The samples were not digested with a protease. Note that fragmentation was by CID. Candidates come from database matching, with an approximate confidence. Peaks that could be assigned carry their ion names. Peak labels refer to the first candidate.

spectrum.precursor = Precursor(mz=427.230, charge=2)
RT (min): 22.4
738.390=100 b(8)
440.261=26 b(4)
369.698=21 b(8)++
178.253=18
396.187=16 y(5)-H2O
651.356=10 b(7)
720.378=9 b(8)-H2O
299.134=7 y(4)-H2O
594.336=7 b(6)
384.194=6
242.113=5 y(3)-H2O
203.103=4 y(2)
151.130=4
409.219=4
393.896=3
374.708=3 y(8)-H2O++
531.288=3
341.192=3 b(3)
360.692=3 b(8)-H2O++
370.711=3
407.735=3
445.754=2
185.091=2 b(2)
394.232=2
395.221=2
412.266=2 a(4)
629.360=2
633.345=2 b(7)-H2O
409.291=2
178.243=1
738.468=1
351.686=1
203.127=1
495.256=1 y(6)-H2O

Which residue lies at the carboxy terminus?
It is proline (P).

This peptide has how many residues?
It contains 9 residues.

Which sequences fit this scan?
#1 SPRVPGGSP	0.99

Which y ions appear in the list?
y2.

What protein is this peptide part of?
Cytoplasmic dynein 1 light intermediate chain 1 (DYNC1LI1, Q9Y6G9), residues 398 to 406.

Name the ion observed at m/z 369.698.
m/z 369.698 = b(8)++; the first 8 residues (SPRVPGGS), charge 2+.

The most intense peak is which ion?
That peak, m/z 738.390, is b(8): the first 8 residues (SPRVPGGS), charge 1+.